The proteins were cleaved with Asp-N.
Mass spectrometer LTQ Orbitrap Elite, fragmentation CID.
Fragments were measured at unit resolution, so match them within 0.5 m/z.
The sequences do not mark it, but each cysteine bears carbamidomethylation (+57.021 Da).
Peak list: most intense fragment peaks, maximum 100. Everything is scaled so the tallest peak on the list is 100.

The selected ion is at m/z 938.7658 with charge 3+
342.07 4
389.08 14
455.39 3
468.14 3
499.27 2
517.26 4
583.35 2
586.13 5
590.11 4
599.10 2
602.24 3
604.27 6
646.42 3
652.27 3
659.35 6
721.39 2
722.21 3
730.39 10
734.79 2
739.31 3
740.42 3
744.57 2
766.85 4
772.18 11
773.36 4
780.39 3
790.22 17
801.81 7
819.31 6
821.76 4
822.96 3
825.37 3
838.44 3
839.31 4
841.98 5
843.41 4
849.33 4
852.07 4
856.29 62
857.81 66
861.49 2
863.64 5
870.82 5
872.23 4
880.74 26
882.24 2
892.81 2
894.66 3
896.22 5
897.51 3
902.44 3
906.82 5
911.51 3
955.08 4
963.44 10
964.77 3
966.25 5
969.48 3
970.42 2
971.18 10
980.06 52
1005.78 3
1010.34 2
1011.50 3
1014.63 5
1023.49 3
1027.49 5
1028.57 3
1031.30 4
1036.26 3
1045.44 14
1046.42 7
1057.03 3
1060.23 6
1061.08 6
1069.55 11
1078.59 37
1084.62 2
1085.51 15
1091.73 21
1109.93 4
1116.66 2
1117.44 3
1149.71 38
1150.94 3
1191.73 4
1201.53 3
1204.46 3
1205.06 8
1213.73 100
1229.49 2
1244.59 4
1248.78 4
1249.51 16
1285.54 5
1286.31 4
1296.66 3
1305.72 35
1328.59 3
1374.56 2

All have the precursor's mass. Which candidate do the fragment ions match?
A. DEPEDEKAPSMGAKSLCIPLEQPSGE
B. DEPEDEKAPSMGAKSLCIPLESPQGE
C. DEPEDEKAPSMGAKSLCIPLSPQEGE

A, peptide DEPEDEKAPSMGAKSLCIPLEQPSGE. Number of matched b and y ions: 19 for A, 17 for B and 15 for C.

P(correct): 0.99
Matched peaks:
  389.08 y4
  517.26 y5
  856.29 y8
  969.48 y9
  857.81 y24+++
  342.07 b3
  586.13 b5
  1011.50 b9
  1229.49 b11
  980.06 b18++
  1085.51 b20++
  1149.71 b21++
  1213.73 b22++
  1305.72 b24++
  971.18 b18-H2O++
  970.42 y9 isotope